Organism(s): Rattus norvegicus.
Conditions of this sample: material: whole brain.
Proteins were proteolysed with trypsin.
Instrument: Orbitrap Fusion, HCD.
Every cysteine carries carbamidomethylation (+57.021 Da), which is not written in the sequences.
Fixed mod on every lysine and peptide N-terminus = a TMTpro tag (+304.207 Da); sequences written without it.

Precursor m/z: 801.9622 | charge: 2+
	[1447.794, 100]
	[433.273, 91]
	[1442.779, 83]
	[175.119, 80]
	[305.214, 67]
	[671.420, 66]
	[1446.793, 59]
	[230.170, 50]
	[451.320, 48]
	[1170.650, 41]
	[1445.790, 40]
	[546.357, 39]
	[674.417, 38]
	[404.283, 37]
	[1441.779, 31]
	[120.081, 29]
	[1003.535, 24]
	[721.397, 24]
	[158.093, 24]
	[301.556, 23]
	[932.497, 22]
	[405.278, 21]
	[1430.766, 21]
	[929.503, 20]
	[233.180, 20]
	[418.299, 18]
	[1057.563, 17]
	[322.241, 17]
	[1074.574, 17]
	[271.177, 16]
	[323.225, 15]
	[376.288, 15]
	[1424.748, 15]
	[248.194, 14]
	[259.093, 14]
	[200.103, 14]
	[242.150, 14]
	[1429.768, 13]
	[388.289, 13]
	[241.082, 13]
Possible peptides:
#1 QLQEEAAQLIR (99%)
Modified residues: only the fixed ones
Chemical formula: C63[13C]7H120N18[15N]2O22
Intensity explained: 44%
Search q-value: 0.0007
Precursor neutral mass: 1601.910 Da
Order not fixed by the main ion series: Q8-I10
Identified fragments: 175.119 y1, 671.420 y6, 929.503 y8, 1057.563 y9, 1170.650 y10, 433.273 b1, 546.357 b2, 674.417 b3, 932.497 b5, 1003.535 b6, 1074.574 b7, 158.093 y1-NH3, 271.177 y2-NH3, 405.278 a1, 305.214 cleaved tag